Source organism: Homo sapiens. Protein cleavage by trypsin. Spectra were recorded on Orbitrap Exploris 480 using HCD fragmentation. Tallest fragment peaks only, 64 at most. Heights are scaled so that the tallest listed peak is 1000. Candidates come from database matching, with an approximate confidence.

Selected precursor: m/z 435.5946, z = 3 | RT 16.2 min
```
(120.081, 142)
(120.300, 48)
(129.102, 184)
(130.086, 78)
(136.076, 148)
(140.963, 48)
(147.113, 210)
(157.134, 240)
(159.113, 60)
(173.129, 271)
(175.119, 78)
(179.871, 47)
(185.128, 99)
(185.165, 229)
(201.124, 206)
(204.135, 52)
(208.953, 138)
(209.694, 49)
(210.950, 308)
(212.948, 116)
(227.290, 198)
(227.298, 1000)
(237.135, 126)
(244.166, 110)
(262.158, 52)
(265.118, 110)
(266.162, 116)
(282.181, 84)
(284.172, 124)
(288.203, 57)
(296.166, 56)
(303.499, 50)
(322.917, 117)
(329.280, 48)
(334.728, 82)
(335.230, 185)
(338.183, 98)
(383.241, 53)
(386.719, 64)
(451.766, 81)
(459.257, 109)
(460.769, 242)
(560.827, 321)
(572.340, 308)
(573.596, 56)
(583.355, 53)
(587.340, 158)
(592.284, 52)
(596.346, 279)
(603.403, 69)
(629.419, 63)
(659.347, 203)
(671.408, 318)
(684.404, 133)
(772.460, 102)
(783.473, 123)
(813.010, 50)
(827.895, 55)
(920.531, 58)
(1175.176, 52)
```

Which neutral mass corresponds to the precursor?
1303.762 Da. Working: subtract the proton mass 1.00728 from the m/z, then multiply by 3.

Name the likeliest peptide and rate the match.
LATVHVTTVVHK
Confidence: confident, 99%
Alternatives: -

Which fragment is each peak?
ion	m/z
y10^2+	560.827
y11^2+	596.346
y8^2+	460.769
a2	157.134
y1	147.113
y1-H2O	129.102
y11-H2O^2+	587.340
y6	684.404
y2	284.172
y7	783.473
y2-H2O	266.162
b2	185.128
TVH internal	338.183
y8-H2O^2+	451.766
y1-NH3	130.086
y8	920.531
y5	583.355
y3	383.241

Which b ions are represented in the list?
b2.

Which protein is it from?
Complement C5 (C5, P01031), residues 1356 to 1367.

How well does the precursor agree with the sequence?
The computed m/z is 435.5943; the error is therefore +0.6 ppm.